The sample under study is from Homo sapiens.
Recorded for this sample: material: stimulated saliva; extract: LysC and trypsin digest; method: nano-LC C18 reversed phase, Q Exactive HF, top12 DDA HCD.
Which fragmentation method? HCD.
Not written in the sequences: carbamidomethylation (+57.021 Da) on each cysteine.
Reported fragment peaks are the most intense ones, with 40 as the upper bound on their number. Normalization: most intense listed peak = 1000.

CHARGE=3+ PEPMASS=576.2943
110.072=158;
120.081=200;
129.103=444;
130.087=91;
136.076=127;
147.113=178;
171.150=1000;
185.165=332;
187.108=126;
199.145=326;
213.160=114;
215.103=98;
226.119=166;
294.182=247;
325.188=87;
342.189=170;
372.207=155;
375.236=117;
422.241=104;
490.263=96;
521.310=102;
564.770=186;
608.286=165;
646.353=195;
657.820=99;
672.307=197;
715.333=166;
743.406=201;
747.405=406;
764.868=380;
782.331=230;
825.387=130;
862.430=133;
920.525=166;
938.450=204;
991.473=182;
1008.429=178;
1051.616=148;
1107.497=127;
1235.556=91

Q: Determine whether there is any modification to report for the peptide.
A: The answer is no.

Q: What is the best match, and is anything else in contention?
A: VVVDVSHEDPEVQFK
ID confidence: near certain

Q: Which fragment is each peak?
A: 110.072 is imm. H, 120.081 is imm. F, 129.103 is y1-18, 130.087 is y1-17, 147.113 is y1, 171.150 is a2, 187.108 is int VS, 199.145 is b2, 215.103 is int VD, 294.182 is y2, 422.241 is y3, 521.310 is y4, 564.770 is y9(2+), 608.286 is y10(2+), 657.820 is y11(2+), 715.333 is y12(2+), 747.405 is y6, 764.868 is y13(2+), 862.430 is y7, 991.473 is y8